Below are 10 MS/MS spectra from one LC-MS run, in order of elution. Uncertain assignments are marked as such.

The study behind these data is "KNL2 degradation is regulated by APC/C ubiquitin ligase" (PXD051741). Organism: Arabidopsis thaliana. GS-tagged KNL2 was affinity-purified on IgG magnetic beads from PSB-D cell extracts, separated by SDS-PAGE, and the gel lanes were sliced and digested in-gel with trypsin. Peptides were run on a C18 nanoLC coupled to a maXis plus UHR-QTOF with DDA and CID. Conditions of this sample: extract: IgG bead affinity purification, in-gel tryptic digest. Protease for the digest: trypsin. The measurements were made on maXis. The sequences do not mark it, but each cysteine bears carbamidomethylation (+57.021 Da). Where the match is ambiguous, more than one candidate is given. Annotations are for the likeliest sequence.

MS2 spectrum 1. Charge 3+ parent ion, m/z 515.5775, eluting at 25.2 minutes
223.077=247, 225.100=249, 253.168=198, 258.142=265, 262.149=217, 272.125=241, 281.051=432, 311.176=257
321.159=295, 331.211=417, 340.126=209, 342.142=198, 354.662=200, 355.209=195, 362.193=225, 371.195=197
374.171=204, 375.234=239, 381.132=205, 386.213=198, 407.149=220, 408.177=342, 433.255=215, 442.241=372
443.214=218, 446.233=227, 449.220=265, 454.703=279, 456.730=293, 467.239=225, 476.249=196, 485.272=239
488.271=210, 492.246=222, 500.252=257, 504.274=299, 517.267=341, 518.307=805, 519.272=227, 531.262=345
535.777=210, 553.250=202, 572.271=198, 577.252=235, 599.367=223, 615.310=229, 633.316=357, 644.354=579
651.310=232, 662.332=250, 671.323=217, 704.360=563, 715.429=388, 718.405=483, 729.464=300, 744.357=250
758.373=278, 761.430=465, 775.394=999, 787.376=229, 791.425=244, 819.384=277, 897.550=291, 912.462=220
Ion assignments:
262.149: y2 +SR
375.234: y3 +I
504.274: y4 +E
633.316: y5 +E
704.360: y6 +A
775.394: y7 +A
912.462: y8 +H
456.730: y8^2
615.310: y5-H2O
758.373: y7-NH3
Possible identities:
#1 ESSESLHAAEEISR - near certain
Theoretical neutral mass: 1543.7114 Da
Bonds covered: 7 of 13
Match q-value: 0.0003
Neutral mass: 1543.711 Da

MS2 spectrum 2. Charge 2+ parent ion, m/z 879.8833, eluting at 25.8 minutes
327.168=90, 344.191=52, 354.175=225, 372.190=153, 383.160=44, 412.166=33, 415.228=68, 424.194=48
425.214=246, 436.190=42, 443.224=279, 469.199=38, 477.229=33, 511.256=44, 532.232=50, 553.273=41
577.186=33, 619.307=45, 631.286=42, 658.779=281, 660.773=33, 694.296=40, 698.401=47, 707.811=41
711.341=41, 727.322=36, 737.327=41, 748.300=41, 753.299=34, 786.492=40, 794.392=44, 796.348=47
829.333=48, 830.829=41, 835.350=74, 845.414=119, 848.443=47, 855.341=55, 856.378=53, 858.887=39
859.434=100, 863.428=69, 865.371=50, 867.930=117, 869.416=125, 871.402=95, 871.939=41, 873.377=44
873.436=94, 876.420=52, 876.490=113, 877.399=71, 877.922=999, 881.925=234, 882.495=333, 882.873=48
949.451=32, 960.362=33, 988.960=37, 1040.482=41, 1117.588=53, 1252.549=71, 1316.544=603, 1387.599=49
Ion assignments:
553.273: y5
856.378: y8 +STD
1316.544: y12
658.779: y12^2
1387.599: y13 +A
694.296: y13^2
372.190: b5
443.224: b6 +A
1252.549: y12-CH4SO
354.175: b5-H2O
425.214: b6-H2O
344.191: a5
415.228: a6
Possible identities:
#1 SAAAAAPM[Oxidation]DTSTDSSGFR - toss-up
Neutral mass: 1757.752 Da

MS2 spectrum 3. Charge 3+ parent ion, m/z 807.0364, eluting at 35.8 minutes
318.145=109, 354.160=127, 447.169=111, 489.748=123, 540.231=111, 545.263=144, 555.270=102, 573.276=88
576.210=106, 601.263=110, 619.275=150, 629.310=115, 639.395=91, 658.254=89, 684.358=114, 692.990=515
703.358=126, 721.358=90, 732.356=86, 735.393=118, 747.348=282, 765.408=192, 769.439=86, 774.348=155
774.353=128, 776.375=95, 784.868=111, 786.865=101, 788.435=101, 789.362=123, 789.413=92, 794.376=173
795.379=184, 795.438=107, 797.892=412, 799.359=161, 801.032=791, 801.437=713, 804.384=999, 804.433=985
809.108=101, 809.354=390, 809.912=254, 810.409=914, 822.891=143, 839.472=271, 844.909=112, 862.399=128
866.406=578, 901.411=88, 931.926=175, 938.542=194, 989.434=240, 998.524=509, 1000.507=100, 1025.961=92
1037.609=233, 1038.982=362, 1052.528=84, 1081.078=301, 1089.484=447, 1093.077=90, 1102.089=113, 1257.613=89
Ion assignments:
822.891: y13^2
866.406: y14^2 +S
931.926: y15^2 +M
989.434: y16^2 +D
1089.484: y18^2 +EA
540.231: b5-NH3
801.032: prec-H2O^3
Possible identities:
#1 QIEADMSNTAEWEQRPTQER - very likely
Theoretical neutral mass: 2418.0870 Da
Bonds covered: 5 of 19
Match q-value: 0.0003
Neutral mass: 2418.087 Da
Apparently also in the isolation window: MNNSEVVAEIHTLR (2+, m/z 806.91): b4 447.169, b5 576.210, y5 639.395, b7 774.348, y7 839.472, y8 938.542, y9 1037.609

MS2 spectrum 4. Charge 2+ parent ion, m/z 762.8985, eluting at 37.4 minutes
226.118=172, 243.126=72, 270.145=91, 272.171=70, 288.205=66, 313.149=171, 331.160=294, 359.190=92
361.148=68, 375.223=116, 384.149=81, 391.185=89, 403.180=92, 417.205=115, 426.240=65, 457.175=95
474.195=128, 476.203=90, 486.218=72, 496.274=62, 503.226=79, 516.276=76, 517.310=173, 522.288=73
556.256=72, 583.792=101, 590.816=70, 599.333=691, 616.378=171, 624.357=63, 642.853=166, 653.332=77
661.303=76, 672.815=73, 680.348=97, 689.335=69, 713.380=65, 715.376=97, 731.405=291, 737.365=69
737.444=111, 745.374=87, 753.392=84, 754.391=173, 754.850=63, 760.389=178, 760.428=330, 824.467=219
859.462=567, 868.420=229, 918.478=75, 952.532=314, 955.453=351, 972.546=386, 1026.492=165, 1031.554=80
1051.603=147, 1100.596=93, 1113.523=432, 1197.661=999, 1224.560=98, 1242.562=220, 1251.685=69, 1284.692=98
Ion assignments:
288.205: y2 +IR
624.357: y5 +QHA
737.444: y6 +L
824.467: y7 +S
952.532: y8 +Q
1051.603: y9 +V
1251.685: y11 +EA
474.195: b4
583.792: b10^2
754.391: prec-NH3^2
Possible identities:
#1 WSEAVQSLQHAIR - very likely
Theoretical neutral mass: 1523.7845 Da
Bonds covered: 8 of 12
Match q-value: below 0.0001
Neutral mass: 1523.782 Da

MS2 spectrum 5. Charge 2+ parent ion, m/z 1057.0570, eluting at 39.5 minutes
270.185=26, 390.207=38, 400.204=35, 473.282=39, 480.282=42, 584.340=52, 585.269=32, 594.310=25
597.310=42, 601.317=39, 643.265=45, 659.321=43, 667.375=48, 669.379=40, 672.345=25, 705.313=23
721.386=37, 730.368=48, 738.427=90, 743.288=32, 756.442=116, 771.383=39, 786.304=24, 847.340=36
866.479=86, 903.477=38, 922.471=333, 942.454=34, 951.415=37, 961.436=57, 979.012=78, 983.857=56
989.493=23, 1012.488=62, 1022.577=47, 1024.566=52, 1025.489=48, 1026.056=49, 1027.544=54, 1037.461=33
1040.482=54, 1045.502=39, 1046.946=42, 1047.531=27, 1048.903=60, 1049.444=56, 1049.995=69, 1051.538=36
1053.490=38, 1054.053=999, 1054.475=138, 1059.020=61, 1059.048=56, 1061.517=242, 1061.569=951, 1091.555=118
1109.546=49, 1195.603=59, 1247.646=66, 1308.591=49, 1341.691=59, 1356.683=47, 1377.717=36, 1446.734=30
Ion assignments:
473.282: y5
756.442: y8 +PSV
903.477: y9 +M[Oxidation]
1091.555: y11 +TS
1247.646: y13 +GV
1446.734: y15 +AQ
922.471: y19^2
979.012: y20^2 +L
270.185: b3 +GVL
667.375: b7
738.427: b8 +A
866.479: b9 +Q
1022.577: b11 +GV
721.386: b8-NH3
Possible identities:
#1 GVLPATQAQGVTSM[Oxidation]PSVAAGVR - very likely
Theoretical neutral mass: 2112.0997 Da
Bonds covered: 9 of 21
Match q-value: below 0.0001
Neutral mass: 2112.099 Da

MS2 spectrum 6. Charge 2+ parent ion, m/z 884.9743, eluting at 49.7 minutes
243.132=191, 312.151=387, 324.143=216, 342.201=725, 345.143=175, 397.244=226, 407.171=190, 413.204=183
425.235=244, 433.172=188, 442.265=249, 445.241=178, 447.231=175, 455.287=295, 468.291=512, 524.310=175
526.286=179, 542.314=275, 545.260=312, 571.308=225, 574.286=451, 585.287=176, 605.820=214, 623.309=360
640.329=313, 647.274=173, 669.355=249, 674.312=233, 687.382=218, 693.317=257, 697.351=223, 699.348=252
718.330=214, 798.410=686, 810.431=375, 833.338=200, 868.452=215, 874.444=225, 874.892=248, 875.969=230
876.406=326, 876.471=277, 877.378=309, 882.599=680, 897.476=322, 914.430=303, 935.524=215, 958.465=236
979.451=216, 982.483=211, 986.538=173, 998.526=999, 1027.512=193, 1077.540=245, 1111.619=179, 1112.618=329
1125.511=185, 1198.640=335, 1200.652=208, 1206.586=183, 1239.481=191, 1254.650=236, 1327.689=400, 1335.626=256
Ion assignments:
468.291: y4
798.410: y7 +ENS
897.476: y8 +V
998.526: y9 +T
1111.619: y10 +I
1198.640: y11 +S
1327.689: y12 +E
442.265: b4
571.308: b5 +E
425.235: b4-NH3
640.329: b6-H2O
875.969: prec-H2O^2
876.471: prec-H2O^2 iso1
Possible identities:
#1 QSLIESITVENSPPVR - near certain
Theoretical neutral mass: 1767.9367 Da
Bonds covered: 7 of 15
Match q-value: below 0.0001
Neutral mass: 1767.934 Da

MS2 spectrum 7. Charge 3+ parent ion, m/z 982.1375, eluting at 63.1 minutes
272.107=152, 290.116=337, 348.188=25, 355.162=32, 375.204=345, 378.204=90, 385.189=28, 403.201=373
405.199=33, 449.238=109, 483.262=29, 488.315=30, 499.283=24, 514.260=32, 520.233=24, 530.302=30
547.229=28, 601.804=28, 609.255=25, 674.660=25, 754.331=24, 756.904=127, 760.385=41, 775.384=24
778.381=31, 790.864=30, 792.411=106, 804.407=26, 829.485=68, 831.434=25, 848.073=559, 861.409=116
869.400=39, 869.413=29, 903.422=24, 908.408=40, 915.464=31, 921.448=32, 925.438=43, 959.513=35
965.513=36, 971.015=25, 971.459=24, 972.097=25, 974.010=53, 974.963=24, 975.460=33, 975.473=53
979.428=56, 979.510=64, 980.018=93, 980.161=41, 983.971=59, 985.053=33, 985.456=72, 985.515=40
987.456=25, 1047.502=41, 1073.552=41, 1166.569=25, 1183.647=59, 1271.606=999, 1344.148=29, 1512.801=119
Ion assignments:
959.513: y9
1271.606: y25^2
290.116: b3 +ASM
403.201: b4 +I
272.107: b3-H2O
385.189: b4-H2O
375.204: a4
Possible identities:
#1 ASMIPGGSESIMYGTVM[Oxidation]GSIGALHAFTSR - toss-up
#2 ASMIPGGSESIM[Oxidation]YGTVMGSIGALHAFTSR - long shot
The site of the modification is ambiguous.
Neutral mass: 2943.391 Da

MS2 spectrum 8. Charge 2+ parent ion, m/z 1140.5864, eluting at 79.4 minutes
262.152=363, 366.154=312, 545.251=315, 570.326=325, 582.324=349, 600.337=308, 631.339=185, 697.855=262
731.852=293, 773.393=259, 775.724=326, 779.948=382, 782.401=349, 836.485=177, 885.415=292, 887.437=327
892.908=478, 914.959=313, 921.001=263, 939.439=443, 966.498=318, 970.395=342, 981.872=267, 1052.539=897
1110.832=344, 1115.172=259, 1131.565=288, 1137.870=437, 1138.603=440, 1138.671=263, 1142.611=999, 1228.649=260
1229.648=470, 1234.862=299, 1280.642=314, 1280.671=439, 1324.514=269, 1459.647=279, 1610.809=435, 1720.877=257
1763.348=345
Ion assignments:
939.439: y9
1052.539: y10 +L
1280.642: y12 +EV
600.337: b6
887.437: b9 +AES
1228.649: b12 +IEV
582.324: b6-H2O
782.401: b8-H2O
1131.565: prec-H2O^2
Possible identities:
#1 TTLGQVAESIEVLMTSTSASVR - toss-up
Neutral mass: 2279.158 Da

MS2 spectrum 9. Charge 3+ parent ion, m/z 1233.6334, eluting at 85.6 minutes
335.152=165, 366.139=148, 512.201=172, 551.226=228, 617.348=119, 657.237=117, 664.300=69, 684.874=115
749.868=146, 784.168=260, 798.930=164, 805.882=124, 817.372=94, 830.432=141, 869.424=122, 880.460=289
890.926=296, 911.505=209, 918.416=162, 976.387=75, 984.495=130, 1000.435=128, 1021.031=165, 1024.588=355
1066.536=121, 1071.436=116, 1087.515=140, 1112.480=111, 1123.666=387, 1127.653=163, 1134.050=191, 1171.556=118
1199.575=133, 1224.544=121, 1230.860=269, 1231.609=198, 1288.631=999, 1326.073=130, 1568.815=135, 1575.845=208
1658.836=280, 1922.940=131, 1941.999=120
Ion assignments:
335.152: y2 +CR
551.226: y4 +SE
664.300: y5 +L
1658.836: y14
880.460: y15^2 +T
1922.940: y16 +Y
1288.631: y22^2
911.505: b8
1024.588: b9 +I
1123.666: b10 +V
1231.609: y21-NH3^2
Possible identities:
#1 ALQQPLM[Oxidation]LIVPDVQDVYTPLETDVIVQLSECR - very likely
Theoretical neutral mass: 3697.8947 Da
Bonds covered: 9 of 31
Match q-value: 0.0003
Neutral mass: 3697.878 Da

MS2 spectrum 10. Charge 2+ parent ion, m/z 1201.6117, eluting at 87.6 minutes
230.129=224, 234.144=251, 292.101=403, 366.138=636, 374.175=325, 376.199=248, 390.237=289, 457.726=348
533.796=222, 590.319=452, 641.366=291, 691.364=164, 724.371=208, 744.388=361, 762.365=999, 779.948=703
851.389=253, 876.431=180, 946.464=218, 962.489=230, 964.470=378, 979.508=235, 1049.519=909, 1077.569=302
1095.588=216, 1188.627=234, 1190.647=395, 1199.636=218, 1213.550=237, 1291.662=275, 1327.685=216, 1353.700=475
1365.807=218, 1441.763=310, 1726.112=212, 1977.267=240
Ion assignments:
234.144: y2 +SK
390.237: y4 +GV
590.319: y6 +AE
762.365: y8 +GD
962.489: y10 +SL
1049.519: y11 +S
851.389: b8
964.470: b9 +L
1077.569: b10 +L
1190.647: b11 +L
1353.700: b12 +Y
946.464: b9-H2O
Possible identities:
#1 YAMDLSGLLLLYSSLGDAEGVSK - very likely
Theoretical neutral mass: 2401.2087 Da
Bonds covered: 10 of 22
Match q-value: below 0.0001
Neutral mass: 2401.209 Da